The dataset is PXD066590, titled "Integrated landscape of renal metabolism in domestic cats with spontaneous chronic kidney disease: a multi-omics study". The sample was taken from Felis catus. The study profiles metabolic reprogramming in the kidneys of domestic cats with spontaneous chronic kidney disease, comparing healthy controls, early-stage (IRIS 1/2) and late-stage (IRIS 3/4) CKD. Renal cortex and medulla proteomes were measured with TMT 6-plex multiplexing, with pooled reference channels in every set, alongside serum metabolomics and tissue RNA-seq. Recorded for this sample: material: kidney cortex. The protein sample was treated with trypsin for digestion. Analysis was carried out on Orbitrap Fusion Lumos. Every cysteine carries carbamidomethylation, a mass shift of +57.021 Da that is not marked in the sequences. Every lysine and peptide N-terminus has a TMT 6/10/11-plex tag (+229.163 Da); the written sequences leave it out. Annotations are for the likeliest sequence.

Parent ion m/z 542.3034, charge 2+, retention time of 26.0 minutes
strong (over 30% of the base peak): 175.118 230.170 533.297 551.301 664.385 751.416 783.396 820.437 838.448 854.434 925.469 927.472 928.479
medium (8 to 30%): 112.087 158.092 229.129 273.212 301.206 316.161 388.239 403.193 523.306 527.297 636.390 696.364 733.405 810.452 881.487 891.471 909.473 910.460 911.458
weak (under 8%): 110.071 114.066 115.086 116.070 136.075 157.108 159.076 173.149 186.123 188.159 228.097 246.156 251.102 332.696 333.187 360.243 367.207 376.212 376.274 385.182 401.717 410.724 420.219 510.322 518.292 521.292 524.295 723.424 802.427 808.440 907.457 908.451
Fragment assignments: 175.118 is y1+ +R | 246.156 is y2+ +A | 333.187 is y3+ +S | 420.219 is y4+ +S | 533.297 is y5+ +I | 696.364 is y6+ +Y | 783.396 is y7+ +S | 301.206 is b1+ +A | 388.239 is b2+ +S | 551.301 is b3+ +Y | 664.385 is b4+ +I | 751.416 is b5+ +S | 838.448 is b6+ +S | 157.108 is y1-H2O+ | 158.092 is y1-NH3+ | 229.129 is y2-NH3+ | 316.161 is y3-NH3+ | 403.193 is y4-NH3+ | 733.405 is b5-H2O+ | 820.437 is b6-H2O+ | 891.471 is b7-H2O+ | 273.212 is a1+ | 360.243 is a2+ | 523.306 is a3+ | 636.390 is a4+ | 723.424 is a5+ | 810.452 is a6+ | 159.076 is internal-SA | 251.102 is internal-SY | 112.087 is immonium R-NH3 | 136.075 is immonium Y | 230.170 is tag ion
Best candidate: ASYISSAR (confidence 99%)
Mods: only the fixed ones
Formula: C44[13C]4H79N12[15N]O15
Mass error: -0.1 ppm
Intensity explained: 60%
Cleavages seen: 7 of 7
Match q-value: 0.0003
Protein: Triokinase/FMN cyclase (TKFC, A0ABI8ABE6)
Protein positions: 544-551
Organism: Felis catus
Observed mass: 1082.592 Da
Order not shown by the fragments: none